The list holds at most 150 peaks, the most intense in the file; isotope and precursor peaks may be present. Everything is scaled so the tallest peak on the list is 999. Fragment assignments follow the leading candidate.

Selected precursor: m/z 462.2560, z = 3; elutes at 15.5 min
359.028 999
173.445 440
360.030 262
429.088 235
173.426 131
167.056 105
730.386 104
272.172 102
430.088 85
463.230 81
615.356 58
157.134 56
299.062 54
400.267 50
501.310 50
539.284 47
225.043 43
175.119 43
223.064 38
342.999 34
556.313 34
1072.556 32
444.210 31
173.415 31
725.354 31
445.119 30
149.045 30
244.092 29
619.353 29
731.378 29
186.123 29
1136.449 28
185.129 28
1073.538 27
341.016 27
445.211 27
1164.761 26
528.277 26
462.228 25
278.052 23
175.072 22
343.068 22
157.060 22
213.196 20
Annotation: 175.119 is y1, 272.172 is y2, 400.267 is y3, 501.310 is y4, 539.284 is b5-NH3, 556.313 is b5, 615.356 is y5, 730.386 is y6, 1072.556 is y9
First choice: KAIENVDNTKPR
Estimated confidence: 0.99
Modified residues: none; Elemental formula: C58H101N19O20; Monoisotopic mass: 1383.7470 Da; Error: -0.6 ppm; Matched intensity: 14%; Bonds covered: 8 of 11; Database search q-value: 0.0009

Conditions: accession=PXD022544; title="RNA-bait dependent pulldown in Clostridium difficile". The sample originates from Clostridioides difficile 630. RNA-binding proteins of Clostridium difficile strain 630 were captured from cell lysate with biotinylated bait RNAs on streptavidin beads and identified by mass spectrometry. The sample: strain: 630; material: cell lysate; extract: RNA-bait pull-down eluate (streptavidin beads). Proteolysis: trypsin. Run on Orbitrap Fusion, fragmented with HCD.